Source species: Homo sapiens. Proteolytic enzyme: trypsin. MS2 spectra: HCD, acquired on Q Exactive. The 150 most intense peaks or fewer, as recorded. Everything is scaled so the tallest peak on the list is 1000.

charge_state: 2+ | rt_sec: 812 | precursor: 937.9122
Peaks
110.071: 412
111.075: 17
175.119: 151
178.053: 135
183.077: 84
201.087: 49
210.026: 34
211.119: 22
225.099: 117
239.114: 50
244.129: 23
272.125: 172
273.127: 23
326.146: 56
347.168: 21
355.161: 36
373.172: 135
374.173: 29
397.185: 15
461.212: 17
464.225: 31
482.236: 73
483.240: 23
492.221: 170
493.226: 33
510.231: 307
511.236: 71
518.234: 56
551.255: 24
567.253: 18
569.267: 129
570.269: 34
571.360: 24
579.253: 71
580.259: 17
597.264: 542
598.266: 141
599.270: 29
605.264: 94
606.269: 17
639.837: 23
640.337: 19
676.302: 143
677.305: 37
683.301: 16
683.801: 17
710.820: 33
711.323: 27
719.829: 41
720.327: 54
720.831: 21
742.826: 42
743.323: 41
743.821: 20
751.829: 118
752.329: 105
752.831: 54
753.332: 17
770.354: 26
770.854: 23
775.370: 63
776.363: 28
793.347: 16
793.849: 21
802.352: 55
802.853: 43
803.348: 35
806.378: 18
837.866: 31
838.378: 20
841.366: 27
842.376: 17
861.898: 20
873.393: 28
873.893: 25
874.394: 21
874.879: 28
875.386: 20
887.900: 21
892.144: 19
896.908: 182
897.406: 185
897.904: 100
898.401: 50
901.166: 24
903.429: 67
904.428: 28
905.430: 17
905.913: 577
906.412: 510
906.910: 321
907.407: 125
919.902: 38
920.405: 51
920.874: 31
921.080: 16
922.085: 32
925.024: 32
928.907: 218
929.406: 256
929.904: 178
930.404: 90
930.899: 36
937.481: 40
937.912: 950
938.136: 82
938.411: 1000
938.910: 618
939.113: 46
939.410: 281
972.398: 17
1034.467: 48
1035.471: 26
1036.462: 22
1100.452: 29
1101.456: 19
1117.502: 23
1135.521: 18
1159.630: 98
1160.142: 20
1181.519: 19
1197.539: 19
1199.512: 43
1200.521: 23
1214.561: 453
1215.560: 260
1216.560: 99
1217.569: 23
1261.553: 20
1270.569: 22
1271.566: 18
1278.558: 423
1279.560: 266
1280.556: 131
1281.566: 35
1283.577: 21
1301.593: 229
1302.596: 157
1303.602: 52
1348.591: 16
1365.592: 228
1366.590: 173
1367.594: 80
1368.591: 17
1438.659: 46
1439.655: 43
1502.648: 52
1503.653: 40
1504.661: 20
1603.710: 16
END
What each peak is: y1 = 175.119, y3 = 347.168, y4 = 461.212, y5 = 518.234, y6 = 605.264, y7 = 676.302, y8 = 775.370, y9 = 903.429, y10 = 1034.467, y12 = 1278.558, y13 = 1365.592, y13^2 = 683.301, y14 = 1502.648, y14^2 = 751.829, y15 = 1603.710, y15^2 = 802.352, y16^2 = 837.866, y17^2 = 873.393, b2 = 201.087, b3 = 272.125, b4 = 373.172, b5 = 510.231, b6 = 597.264, b9 = 972.398, b10 = 1100.452, b11 = 1199.512, b16^2 = 793.347, y11-CH4SO = 1117.502, y12-CH4SO = 1214.561, y13-CH4SO = 1301.593, y14-CH4SO = 1438.659, y14-CH4SO^2 = 719.829, y14-H2O^2 = 742.826, y15-CH4SO^2 = 770.354, b2-H2O = 183.077, b4-H2O = 355.161, b5-H2O = 492.221, b6-H2O = 579.253, b11-CH4SO = 1135.521, a3 = 244.129, a5 = 482.236, a6 = 569.267, prec-CH4SO^2 = 905.913, prec-H2O^2 = 928.907, prec^2 = 937.912, TH-CO internal = 211.119, HS internal = 225.099, TH internal = 239.114, THS internal = 326.146, ATHS internal = 397.185, imm H = 110.071, imm H iso1 = 111.075, b3 iso1 = 273.127, b4 iso1 = 374.173, a5 iso1 = 483.240, b5-H2O iso1 = 493.226, b5 iso1 = 511.236, a6 iso1 = 570.269, b6-H2O iso1 = 580.259, b6 iso1 = 598.266, b6 iso2 = 599.270, y6 iso1 = 606.269, y7 iso1 = 677.305, y13^2 iso1 = 683.801, y14-CH4SO^2 iso1 = 720.327, y14-CH4SO^2 iso2 = 720.831, y14-H2O^2 iso1 = 743.323, y14-H2O^2 iso2 = 743.821, y14^2 iso1 = 752.329, y14^2 iso2 = 752.831, y14^2 iso3 = 753.332, y15-CH4SO^2 iso1 = 770.854, b16^2 iso1 = 793.849, y15^2 iso1 = 802.853, y15^2 iso2 = 803.348, y17^2 iso1 = 873.893, y17^2 iso2 = 874.394, y9 iso1 = 904.428, y9 iso2 = 905.430, prec-CH4SO^2 iso1 = 906.412, prec-CH4SO^2 iso2 = 906.910, prec-CH4SO^2 iso3 = 907.407, prec-H2O^2 iso1 = 929.406, prec-H2O^2 iso2 = 929.904, prec-H2O^2 iso3 = 930.404, prec^2 iso1 = 938.411, prec^2 iso2 = 938.910, prec^2 iso3 = 939.410, y10 iso1 = 1035.471, b10 iso1 = 1101.456, b11 iso1 = 1200.521, y12-CH4SO iso1 = 1215.560, y12-CH4SO iso2 = 1216.560, y12-CH4SO iso3 = 1217.569, y12 iso1 = 1279.560, y12 iso2 = 1280.556, y12 iso3 = 1281.566, y13-CH4SO iso1 = 1302.596, y13-CH4SO iso2 = 1303.602, y13 iso1 = 1366.590, y13 iso2 = 1367.594, y13 iso3 = 1368.591, y14-CH4SO iso1 = 1439.655, y14 iso1 = 1503.653, y14 iso2 = 1504.661
Leading candidate: [Acetyl]-SAATHSPM[Oxidation]MQVASGNGDR - 95%
Modifications: acetylation on the N-terminus and oxidation on M8
Elemental formula: C73H119N25O29S2
Theoretical neutral mass: 1873.8047 Da
Error: +2.7 ppm
Intensity explained: 88%
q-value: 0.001